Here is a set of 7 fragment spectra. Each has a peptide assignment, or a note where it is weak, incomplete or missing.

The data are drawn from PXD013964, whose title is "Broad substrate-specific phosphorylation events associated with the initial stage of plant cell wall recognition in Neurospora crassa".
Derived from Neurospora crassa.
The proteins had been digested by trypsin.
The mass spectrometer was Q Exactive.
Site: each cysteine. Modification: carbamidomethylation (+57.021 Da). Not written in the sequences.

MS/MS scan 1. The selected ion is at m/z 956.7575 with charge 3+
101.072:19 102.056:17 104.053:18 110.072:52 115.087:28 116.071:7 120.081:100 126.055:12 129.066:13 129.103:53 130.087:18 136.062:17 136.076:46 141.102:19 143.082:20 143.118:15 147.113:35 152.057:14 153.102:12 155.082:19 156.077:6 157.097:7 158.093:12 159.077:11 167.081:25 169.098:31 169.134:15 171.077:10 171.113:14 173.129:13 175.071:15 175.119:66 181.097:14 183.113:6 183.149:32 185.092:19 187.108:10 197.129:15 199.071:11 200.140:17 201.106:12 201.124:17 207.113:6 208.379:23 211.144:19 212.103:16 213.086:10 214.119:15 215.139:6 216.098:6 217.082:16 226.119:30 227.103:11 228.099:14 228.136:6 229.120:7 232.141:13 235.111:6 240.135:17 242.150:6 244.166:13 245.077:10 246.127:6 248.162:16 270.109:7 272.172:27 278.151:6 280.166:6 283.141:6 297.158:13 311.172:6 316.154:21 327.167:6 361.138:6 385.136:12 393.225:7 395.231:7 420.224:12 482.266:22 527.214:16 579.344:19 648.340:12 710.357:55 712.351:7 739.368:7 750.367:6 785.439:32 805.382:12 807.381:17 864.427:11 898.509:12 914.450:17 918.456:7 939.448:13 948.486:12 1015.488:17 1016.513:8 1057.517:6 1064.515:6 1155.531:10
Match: SSADTT(+79.97)PPPQLDTLSNM(+15.99)TGFPMSFTK as its M+1 isotope
Confidence in the match: low, 60%
Close rivals: SSADT(+79.97)TPPPQLDTLSNM(+15.99)TGFPMSFTK as its M+1 isotope [very low, 15%]; SSADTTPPPQLDTLS(+79.97)NM(+15.99)TGFPMSFTK as its M+1 isotope [very low, 10%]
Taxon: Neurospora crassa
Assignments for the first candidate:
ion	m/z
imm(Q)	101.072
imm(M)	104.053
y2-NH3++	116.071
imm(F)	120.081
y1-H2O	129.103
y1-NH3	130.087
y1	147.113
b2	175.071
b3-H2O	228.099
y2	248.162
b4	361.138
y3	395.231
int PPPQ	420.224
y4	482.266
int PPPQLD	648.340
y6	710.357
y8	914.450
y9	1015.488
y19++	1064.515

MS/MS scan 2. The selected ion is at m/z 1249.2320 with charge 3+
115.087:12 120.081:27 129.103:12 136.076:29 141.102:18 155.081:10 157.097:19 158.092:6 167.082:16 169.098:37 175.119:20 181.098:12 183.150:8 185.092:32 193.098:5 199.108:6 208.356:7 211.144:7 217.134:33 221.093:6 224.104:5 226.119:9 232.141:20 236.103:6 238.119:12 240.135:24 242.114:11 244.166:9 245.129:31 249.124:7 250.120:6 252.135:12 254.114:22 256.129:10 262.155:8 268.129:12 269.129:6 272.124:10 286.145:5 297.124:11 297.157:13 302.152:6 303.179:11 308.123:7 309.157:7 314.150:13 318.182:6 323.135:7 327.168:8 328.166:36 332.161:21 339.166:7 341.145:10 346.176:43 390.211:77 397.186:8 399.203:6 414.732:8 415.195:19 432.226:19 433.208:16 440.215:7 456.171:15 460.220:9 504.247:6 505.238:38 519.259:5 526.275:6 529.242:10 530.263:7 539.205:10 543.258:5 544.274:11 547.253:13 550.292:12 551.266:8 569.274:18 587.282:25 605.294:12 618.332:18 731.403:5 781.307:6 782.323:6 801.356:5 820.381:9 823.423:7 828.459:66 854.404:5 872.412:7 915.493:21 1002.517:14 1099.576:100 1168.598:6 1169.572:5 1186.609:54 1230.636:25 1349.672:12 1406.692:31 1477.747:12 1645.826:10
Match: ATSPFTPTS(+79.97)PFSYGGYSPSSPAAGYSPSSPLLDSAGR as its M+1 isotope
Confidence in the match: low, 40%
Close rivals: ATSPFTPTSPFSYGGYS(+79.97)PSSPAAGYSPSSPLLDSAGR as its M+1 isotope [very low, 20%]; ATSPFTPTSPFSYGGYSPSS(+79.97)PAAGYSPSSPLLDSAGR as its M+1 isotope [very low, 10%]; ATSPFTPTSPFS(+79.97)YGGYSPSSPAAGYSPSSPLLDSAGR as its M+1 isotope [very low, 10%]
Taxon: Neurospora crassa
Assignments for the first candidate:
ion	m/z
imm(F)	120.081
imm(Y)	136.076
int PA-CO	141.102
b2-H2O	155.081
int SP-CO	157.097
y1-NH3	158.092
int SP-H2O	167.082
int PA	169.098
y1	175.119
int TP-H2O	181.098
int PL-CO	183.150
int SP	185.092
int YG-CO	193.098
int TP	199.108
int PL	211.144
int PF-CO	217.134
int YG	221.093
y2	232.141
int SPA-H2O	238.119
int PAA	240.135
b3-H2O	242.114
int PF	245.129
int FT	249.124
int SPS-H2O	254.114
int SPA	256.129
int SPS	272.124
int PAAG	297.157
y3	303.179
int SYG	308.123
int SPF-H2O	314.150
int SPAA	327.168
int PFT-H2O	328.166
int SPF	332.161
b4-H2O	339.166
int PFT	346.176
y4	390.211
y8++	414.732
int TSPF	433.208
int PSSPA	440.215
int PAAGY	460.220
b5	504.247
y5	505.238
int PFTPT	544.274
int PAAGYS	547.253
y11++	550.292
b6-H2O	587.282
b6	605.294
y7	731.403
y17++	823.423
y8	828.459
b9-H3PO4	872.412
y9	915.493
y10	1002.517
y11	1099.576
y12-H2O	1168.598
y12-NH3	1169.572
y12	1186.609
y13	1349.672
y14	1406.692
y17	1645.826

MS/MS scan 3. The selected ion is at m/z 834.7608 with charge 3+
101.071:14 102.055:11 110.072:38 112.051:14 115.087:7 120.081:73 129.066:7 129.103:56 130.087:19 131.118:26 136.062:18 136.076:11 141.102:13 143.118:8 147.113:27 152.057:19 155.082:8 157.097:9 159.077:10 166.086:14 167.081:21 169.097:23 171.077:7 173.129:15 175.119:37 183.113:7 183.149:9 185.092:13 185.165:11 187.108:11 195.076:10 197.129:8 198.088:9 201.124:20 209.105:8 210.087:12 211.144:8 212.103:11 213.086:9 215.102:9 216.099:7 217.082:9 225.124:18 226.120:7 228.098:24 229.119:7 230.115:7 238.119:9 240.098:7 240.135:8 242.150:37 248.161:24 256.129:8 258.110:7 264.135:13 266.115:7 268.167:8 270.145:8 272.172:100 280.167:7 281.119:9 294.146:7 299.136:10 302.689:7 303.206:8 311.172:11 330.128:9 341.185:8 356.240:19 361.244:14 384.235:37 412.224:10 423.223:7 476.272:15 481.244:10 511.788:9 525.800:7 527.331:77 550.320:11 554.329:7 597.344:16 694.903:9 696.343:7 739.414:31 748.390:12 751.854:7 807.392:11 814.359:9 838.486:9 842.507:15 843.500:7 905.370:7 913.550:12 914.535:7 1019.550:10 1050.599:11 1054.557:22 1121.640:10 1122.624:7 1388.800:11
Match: IQSTSSGATLS(+79.97)PAVAHAGPVIDITK as its M+1 isotope
Confidence in the match: low, 55%
Close rivals: IQSTS(+79.97)SGATLSPAVAHAGPVIDITK as its M+1 isotope [very low, 10%]; IQS(+79.97)TSSGATLSPAVAHAGPVIDITK as its M+1 isotope [very low, 5%]; IQSTSSGAT(+79.97)LSPAVAHAGPVIDITK as its M+1 isotope [very low, 5%]
Assignments for the first candidate:
ion	m/z
imm(Q)	101.071
imm(H)	110.072
y1-H2O	129.103
y1-NH3	130.087
y1	147.113
int SGA-H2O	198.088
int GAT-H2O	212.103
int SGA	216.099
b2-NH3	225.124
int AGP	226.120
int GAT	230.115
b2	242.150
y2	248.161
int PAV	268.167
b3-H2O	311.172
y3	361.244
y7-H2O++	384.235
b4-H2O	412.224
y4	476.272
y10++	525.800
y14++	694.903
y8	842.507
y9	913.550
y10	1050.599
y11	1121.640
y14	1388.800

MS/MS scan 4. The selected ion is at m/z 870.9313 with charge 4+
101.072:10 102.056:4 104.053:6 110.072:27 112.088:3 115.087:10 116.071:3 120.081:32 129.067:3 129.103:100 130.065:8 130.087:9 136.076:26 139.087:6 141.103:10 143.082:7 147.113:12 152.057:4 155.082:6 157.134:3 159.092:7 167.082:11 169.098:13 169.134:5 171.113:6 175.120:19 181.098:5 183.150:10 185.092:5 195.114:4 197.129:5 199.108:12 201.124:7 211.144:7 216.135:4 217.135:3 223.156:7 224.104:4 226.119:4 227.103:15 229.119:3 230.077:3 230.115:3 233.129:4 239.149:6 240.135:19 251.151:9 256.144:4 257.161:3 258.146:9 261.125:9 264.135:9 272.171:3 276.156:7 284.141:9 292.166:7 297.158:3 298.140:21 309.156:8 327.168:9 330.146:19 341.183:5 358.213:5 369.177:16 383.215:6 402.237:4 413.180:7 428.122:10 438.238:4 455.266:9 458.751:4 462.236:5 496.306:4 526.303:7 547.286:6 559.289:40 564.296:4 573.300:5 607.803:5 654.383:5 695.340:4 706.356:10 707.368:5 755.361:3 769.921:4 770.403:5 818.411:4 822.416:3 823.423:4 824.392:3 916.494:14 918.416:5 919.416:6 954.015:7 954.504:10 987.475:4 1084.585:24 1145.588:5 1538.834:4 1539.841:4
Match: YPS(+79.97)PPKDMWYKVPEAAPTQKPAPIFPWEK as its M+2 isotope
Confidence in the match: high, 85%
Explained intensity: 55%; Taxon: Neurospora crassa
Assignments:
ion	m/z
imm(Q)	101.072
imm(E)	102.056
imm(M)	104.053
imm(F)	120.081
y1-H2O	129.103
y1-NH3	130.087
imm(Y)	136.076
y1	147.113
imm(W)	159.092
a2	233.129
int AAP	240.135
y2-H2O	258.146
b2	261.125
y2	276.156
int PEA	298.140
int PTQ-H2O	309.156
int PTQ	327.168
b3-H3PO4	330.146
int PKD	341.183
int PIF	358.213
int PEAA	369.177
int PWE	413.180
b3	428.122
int PPKD	438.238
int PIFP	455.266
y7++	458.751
y3	462.236
int PAPIF	526.303
y4	559.289
y5	706.356
int PPKDMW	755.361
y13++	769.921
y7	916.494
y17++	954.015
y9	1084.585
y13	1538.834
y13 isotope	1539.841

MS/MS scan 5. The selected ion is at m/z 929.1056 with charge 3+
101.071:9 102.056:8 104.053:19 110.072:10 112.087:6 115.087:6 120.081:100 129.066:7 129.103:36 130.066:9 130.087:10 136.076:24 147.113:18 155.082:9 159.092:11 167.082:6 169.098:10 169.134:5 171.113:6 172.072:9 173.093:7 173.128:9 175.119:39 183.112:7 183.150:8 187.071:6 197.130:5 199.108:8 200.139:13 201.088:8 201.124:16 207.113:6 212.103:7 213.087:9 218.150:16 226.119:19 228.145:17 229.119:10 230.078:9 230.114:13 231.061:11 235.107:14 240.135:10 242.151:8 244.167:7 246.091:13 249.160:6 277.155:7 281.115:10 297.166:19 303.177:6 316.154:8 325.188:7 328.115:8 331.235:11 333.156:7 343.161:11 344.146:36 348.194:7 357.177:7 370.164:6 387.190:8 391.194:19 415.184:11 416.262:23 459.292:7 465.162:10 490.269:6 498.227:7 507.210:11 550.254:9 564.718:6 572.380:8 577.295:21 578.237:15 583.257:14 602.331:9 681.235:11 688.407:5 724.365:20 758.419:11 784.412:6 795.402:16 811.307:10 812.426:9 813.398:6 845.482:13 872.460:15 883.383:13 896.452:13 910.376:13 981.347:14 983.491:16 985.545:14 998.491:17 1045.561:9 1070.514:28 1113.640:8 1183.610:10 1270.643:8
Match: RAS(+79.97)SSANGVMNINDLEAQGTDLQIAK as its M+2 isotope
Confidence in the match: low, 40%
Close rivals: RASSS(+79.97)ANGVMNINDLEAQGTDLQIAK as its M+2 isotope [very low, 20%]; RASS(+79.97)SANGVMNINDLEAQGTDLQIAK as its M+2 isotope [very low, 15%]; RASS(+79.97)SANGVMNINDLEAQ(+0.98)GTDLQIAK as its M+1 isotope [very low, 5%]
Taxon: Neurospora crassa
Assignments for the first candidate:
ion	m/z
imm(Q)	101.071
imm(E)	102.056
imm(M)	104.053
imm(R-NH3)	112.087
y1-H2O	129.103
y1-NH3	130.087
y1	147.113
y2-H2O	200.139
y2-NH3	201.124
y2	218.150
b2	228.145
b3-H3PO4	297.166
y3	331.235
b8-H3PO4++	357.177
y4	459.292
y5	572.380
b11++	578.237
b8	811.307
y8	845.482
b9	910.376

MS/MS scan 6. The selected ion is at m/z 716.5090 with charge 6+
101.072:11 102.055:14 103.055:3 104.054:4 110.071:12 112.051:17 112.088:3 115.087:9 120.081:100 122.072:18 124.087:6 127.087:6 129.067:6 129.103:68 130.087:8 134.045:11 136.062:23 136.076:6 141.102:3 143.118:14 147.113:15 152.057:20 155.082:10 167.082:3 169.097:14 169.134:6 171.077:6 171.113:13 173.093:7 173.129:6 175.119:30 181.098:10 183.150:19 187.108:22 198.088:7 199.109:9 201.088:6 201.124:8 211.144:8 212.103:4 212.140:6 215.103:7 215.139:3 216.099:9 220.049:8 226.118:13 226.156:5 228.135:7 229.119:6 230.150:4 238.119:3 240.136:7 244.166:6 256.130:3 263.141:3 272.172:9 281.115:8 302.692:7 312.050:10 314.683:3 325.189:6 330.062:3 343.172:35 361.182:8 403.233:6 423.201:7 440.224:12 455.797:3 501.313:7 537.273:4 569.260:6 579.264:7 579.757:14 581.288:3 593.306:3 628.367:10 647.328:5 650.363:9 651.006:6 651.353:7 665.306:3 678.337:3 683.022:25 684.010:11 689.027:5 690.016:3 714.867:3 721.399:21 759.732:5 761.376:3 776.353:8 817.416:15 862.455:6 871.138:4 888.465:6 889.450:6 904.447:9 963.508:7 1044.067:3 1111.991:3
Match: RADPPIAPT(+79.97)PQNT(+79.97)PLN(+0.98)TAPISSHAQQPGVASIKEEDLDR as its M+1 isotope
Confidence in the match: very low, 25%
Close rivals: RADPPIAPT(+79.97)PQN(+0.98)T(+79.97)PLNTAPISSHAQQPGVASIKEEDLDR as its M+1 isotope [very low, 25%]; RADPPIAPT(+79.97)PQNT(+79.97)PLNTAPISSHAQ(+0.98)QPGVASIKEEDLDR as its M+1 isotope [very low, 10%]; RADPPIAPT(+79.97)PQNT(+79.97)PLNTAPISSHAQQPGVASIKEEDLDR as its M+2 isotope [very low, 5%]
Assignments for the first candidate:
ion	m/z
imm(Q)	101.072
imm(E)	102.055
imm(H)	110.071
imm(R-NH3)	112.088
y1	175.119
b4-NH3++	212.103
b3	343.172
y3	403.233
b4-NH3	423.201
b4	440.224
b5	537.273
b6	650.363
y13++	714.867
b7	721.399
y21+++	759.732
y6	776.353
y7	904.447

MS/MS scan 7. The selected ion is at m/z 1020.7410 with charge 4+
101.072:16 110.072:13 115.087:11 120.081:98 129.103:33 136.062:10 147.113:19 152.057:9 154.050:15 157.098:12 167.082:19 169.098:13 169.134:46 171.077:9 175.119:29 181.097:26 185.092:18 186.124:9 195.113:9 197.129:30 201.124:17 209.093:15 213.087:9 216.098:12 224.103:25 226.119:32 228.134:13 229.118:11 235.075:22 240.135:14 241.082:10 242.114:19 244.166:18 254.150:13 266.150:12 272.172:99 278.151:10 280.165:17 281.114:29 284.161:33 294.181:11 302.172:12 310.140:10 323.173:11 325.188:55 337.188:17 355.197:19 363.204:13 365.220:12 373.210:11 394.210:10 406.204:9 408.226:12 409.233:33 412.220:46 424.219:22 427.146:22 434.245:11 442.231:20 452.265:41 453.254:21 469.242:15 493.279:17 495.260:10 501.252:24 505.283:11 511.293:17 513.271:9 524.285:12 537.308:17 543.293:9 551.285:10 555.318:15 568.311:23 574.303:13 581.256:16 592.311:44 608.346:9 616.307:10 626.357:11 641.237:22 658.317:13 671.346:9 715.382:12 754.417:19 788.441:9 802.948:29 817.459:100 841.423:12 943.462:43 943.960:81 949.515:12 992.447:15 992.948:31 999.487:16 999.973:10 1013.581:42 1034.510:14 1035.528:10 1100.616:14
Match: SM(+15.99)SGQS(+79.97)FDDVFGPSLNVPVQSPTPPPAAASPVPQVQAFK as its M+2 isotope
Confidence in the match: very low, 30%
Close rivals: SM(+15.99)S(+79.97)GQSFDDVFGPSLNVPVQSPTPPPAAASPVPQVQAFK as its M+2 isotope [very low, 30%]; SM(+15.99)SGQSFDDVFGPSLNVPVQS(+79.97)PTPPPAAASPVPQVQAFK as its M+2 isotope [very low, 10%]; S(+79.97)M(+15.99)SGQSFDDVFGPSLNVPVQSPTPPPAAASPVPQVQAFK as its M+2 isotope [very low, 5%]
Assignments for the first candidate:
ion	m/z
imm(Q)	101.072
imm(F)	120.081
y1-H2O	129.103
y1	147.113
b2-CH4SO	171.077
b2	235.075
y2	294.181
y3	365.220
y7++	409.233
y4	493.279
y15++	754.417
y16++	802.948
y7	817.459
y9	1013.581
y10	1100.616